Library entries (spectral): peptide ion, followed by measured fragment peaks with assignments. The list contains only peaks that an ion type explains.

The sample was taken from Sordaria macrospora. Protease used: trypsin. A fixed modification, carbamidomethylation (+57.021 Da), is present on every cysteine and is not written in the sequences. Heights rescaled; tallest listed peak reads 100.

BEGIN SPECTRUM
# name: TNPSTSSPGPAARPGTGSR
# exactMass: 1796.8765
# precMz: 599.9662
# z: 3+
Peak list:
157.0969	9.7 "PS-CO internal"
167.0813	3.8 "PS-H2O internal"
175.1189	4.2 "y1"
185.0917	10.8 "PS internal"
188.1028	3.6 "a2"
198.0881	1.6 "b2-H2O"
199.0711	5.5 "b2-NH3"
216.0974	27.0 "b2"
268.1289	9.9 "PST-H2O internal"
286.1396	1.6 "PST internal"
296.1243	1.4 "b3-NH3"
383.1576	1.3 "b4-NH3"
460.2039	1.9 "PSTSS internal"
476.7564	1.0 "y10-NH3++"
513.7744	5.5 "y11++"
528.2688	20.7 "y17+++"
562.3020	60.2 "y12++"
574.2939	7.7 "y6"
605.8173	22.2 "y13++"
649.3330	40.5 "y14++"
691.3416	1.3 "y15-NH3++"
699.8573	51.8 "y15++"
734.3629	3.5 "y16-H2O++"
743.3727	54.3 "y16++"
784.4072	1.7 "y8-NH3"
791.9001	100.0 "y17++"
952.4930	1.8 "y10-NH3"
1106.5664	13.1 "y12-NH3"
1192.6150	3.9 "y13-H2O"
1564.7781	16.3 "y17-H2O"
END SPECTRUM
Est. probability: 99%